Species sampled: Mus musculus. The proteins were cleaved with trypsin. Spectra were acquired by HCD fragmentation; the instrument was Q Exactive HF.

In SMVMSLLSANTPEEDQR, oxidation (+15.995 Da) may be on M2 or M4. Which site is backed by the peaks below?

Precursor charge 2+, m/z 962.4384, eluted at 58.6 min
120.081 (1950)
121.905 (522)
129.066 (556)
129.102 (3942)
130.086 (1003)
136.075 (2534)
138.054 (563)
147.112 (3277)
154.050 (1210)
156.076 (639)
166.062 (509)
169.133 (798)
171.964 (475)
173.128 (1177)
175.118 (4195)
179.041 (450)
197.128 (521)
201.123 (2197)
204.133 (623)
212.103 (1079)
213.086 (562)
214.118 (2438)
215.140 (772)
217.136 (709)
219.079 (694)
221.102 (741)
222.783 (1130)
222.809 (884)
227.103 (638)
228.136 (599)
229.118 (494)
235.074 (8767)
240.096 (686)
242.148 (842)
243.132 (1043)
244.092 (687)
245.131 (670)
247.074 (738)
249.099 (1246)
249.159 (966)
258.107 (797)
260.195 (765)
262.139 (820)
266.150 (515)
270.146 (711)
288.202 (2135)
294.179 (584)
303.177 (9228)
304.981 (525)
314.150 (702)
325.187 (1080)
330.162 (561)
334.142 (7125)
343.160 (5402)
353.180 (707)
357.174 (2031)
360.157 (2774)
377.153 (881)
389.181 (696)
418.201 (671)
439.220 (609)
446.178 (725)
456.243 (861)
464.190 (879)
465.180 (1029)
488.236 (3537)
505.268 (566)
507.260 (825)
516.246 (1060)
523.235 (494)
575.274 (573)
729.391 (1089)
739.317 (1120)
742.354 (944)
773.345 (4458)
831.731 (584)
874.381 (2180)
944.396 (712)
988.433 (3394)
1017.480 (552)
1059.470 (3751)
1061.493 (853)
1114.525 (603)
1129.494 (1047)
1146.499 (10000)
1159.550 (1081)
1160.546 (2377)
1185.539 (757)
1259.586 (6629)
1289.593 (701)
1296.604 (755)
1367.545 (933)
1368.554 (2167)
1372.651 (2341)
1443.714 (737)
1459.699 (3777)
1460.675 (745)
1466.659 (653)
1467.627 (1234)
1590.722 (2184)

SM(+15.99)VMSLLSANTPEEDQR, with M2 as the site. Compatible with b2 at 235.074, b3 at 334.142 and y14 at 1590.722: M2. Not compatible: M4.

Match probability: 99%
Labelled peaks: y1 +R at 175.118, y2 +Q at 303.177, y3 +D at 418.201, y6 +PEE at 773.345, y7 +T at 874.381, y8 +N at 988.433, y9 +A at 1059.470, y10 +S at 1146.499, y11 +L at 1259.586, y12 +L at 1372.651, y13 +S at 1459.699, y14 +M at 1590.722, b2 +SM(+15.99) at 235.074, b3 +V at 334.142, b4 +M at 465.180, b3-CH4SO at 270.146, internal SL-CO at 173.128, internal SL at 201.123, internal MS at 219.079, internal PE at 227.103, internal DQ at 244.092